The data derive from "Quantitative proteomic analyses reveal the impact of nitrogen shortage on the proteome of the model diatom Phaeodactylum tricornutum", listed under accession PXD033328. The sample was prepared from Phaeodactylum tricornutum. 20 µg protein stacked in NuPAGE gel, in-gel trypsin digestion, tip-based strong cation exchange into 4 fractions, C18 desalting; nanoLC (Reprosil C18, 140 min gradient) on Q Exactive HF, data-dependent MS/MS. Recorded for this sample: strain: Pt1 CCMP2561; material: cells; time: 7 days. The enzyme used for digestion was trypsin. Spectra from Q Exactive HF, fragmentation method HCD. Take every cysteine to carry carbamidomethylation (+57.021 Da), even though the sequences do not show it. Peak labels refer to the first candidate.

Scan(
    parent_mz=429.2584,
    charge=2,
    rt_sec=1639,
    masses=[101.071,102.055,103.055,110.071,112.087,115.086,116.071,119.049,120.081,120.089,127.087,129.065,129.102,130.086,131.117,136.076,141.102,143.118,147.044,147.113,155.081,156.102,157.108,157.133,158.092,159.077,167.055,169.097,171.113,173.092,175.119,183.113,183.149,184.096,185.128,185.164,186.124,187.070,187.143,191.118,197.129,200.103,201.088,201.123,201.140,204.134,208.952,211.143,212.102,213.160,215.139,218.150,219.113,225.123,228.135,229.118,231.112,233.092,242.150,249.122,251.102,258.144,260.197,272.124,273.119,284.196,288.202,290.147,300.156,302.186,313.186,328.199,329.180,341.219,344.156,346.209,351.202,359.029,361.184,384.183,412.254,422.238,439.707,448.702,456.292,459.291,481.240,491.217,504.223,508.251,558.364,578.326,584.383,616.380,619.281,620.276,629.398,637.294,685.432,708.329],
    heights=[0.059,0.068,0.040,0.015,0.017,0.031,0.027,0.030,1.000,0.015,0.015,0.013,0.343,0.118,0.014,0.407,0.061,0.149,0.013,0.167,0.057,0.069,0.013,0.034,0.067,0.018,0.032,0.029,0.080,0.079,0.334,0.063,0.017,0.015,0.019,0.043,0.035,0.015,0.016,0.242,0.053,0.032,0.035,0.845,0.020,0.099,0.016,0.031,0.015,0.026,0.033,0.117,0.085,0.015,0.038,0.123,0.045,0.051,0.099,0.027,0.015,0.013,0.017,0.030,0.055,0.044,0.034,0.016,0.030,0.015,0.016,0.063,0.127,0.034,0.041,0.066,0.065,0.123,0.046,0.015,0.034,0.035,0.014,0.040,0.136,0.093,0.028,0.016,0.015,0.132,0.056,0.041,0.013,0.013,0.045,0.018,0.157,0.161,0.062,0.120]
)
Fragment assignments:
y1: 147.113
y2: 218.150
y3: 346.209
y4: 459.291
y5: 558.364
y6: 629.398
b2: 229.118
b3: 300.156
y1-H2O: 129.102
y1-NH3: 130.086
y3-H2O: 328.199
y3-NH3: 329.180
a2: 201.123
IAV internal: 284.196
IQA internal: 313.186
VIQ internal: 341.219
AVIQ internal: 412.254
Q immonium: 101.071
First choice: DIAVIQAK
Confidence: very high, 99%
Also possible: none
PTMs: none | Mass error: +0.5 ppm | Share of listed intensity explained: 32% | Bond coverage: 6 of 7 | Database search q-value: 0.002 | Protein match: Uncharacterized protein (PTTT1_LOCUS34870, A0A8J9SRC8) | Protein positions: 53-60